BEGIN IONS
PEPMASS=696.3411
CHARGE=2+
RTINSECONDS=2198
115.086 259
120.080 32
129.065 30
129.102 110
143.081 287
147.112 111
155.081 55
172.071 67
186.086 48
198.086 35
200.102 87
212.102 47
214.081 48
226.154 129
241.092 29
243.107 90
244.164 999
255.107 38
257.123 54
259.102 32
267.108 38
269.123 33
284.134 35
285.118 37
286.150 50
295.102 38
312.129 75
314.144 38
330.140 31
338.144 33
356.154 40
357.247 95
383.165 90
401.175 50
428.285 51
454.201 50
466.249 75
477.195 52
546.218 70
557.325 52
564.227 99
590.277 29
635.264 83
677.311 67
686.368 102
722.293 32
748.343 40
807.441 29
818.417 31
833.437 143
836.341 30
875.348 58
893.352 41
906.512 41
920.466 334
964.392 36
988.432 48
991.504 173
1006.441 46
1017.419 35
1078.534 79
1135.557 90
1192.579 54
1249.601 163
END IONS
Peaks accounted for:
mz,ion
244.164,y2
920.466,y8
143.081,b2
115.086,a2
991.504,y9
1249.601,y13
833.437,y7
226.154,y2-H2O
147.112,y1
129.102,y1-H2O
686.368,y6
357.247,y3
243.107,internal AGGG
383.165,b6-H2O
1135.557,y11
200.102,b3
1078.534,y10
172.071,internal GGG
257.123,b4
1192.579,y12
557.325,y5
477.195,internal FEEA
428.285,y4
286.150,a5
401.175,b6
454.201,b7-H2O
186.086,internal AGG
314.144,b5
964.392,b11
1017.419,b12-H2O
259.102,internal GGGS
120.080,Imm-F
129.065,internal AG
Top hit: AAGGGSASFEEAIPK
ID confidence: high, 99%
Mods: none; Chemical formula: C60H94N16O22; Monoisotopic mass: 1390.6729 Da; Precursor error: -3.7 ppm; Backbone bonds with an ion: 13 of 14; Observed mass: 1390.668 Da

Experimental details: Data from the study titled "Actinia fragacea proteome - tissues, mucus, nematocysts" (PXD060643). The origin of the sample is Actinia fragacea. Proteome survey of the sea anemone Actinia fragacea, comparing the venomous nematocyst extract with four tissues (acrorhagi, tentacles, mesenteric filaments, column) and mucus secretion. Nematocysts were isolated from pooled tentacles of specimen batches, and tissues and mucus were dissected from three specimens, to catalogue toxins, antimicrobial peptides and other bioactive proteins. Conditions of this sample: extract: SDT buffer protein extract, trypsin digest. The peptides result from digestion with trypsin. MS/MS on Q Exactive HF, fragmentation by HCD.